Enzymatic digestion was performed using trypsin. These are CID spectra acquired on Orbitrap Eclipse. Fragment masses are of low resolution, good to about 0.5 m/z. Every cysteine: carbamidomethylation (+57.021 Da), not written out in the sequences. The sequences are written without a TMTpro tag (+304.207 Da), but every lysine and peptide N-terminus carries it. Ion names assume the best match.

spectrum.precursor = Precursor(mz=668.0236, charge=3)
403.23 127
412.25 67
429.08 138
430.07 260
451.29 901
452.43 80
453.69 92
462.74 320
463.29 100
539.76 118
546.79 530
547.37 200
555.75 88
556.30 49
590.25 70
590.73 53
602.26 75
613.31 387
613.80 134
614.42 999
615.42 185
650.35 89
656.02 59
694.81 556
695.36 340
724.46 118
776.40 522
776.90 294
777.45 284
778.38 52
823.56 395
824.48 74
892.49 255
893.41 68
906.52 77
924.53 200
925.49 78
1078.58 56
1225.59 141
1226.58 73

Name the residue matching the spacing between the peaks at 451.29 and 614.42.
The gap equals 163.13 and corresponds to tyrosine (Y), which has a residue mass of 163.06.

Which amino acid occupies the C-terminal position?
K (lysine).

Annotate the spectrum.
403.23,b5-H2O(2+)
412.25,b5(2+)
451.29,y1
452.43,y1 M+1
453.69,b6-H2O(2+)
462.74,b6(2+)
539.76,y5(2+)
546.79,b7-H2O(2+)
555.75,b7(2+)
590.25,y6(2+)
613.31,b8(2+)
614.42,y2
615.42,y2 M+1
694.81,b9(2+)
724.46,b4
776.40,b10(2+)
777.45,y3
778.38,y3 M+1
823.56,b5
824.48,b5 M+1
892.49,y4
893.41,y4 M+1
906.52,b6-H2O
924.53,b6
925.49,b6 M+1
1078.58,y5
1225.59,b8
1226.58,b8 M+1

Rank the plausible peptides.
#1 YGAQVTWDYYK	0.99

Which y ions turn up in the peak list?
y1, y2, y3, y4, y5 and y6.

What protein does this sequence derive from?
Neutral metalloproteinase (KY5_0630c, A0A291Q2C1), residues 290 to 300; number of other genes with the same peptide: 1.